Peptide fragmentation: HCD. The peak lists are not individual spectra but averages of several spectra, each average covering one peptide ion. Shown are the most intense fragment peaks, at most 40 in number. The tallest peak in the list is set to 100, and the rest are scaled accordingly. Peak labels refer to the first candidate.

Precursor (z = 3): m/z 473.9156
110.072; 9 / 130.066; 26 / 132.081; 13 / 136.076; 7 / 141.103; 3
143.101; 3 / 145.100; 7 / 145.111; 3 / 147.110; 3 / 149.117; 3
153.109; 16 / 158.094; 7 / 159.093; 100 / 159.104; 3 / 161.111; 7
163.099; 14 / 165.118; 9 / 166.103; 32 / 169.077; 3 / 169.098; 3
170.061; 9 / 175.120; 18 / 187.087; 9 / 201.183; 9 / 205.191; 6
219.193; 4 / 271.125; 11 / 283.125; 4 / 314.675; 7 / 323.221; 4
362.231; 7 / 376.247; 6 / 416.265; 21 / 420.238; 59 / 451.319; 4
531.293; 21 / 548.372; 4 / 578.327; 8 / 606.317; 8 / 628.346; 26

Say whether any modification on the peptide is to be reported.
Yes, the peptide bears an iTRAQ 8-plex tag on the N-terminus and deamidation on N5.

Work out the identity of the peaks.
175.120 → y1
416.265 → y3
531.293 → y4
628.346 → y5
314.675 → y5 2+
420.238 → b1
606.317 → b2
158.094 → y1-NH3
578.327 → a2
159.093 → immonium W

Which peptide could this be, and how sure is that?
[+304.2054]-DWWPN[+0.9840]QLR
Certainty: secure, 99%

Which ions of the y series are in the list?
y1, y3, y4 and y5.

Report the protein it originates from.
Catalase-peroxidase (katG, P13029), residues 35 to 42.

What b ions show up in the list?
b1 and b2.

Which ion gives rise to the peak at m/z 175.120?
The peak at m/z 175.120 is assigned to y1, which represents the last residue (R), charge 1+.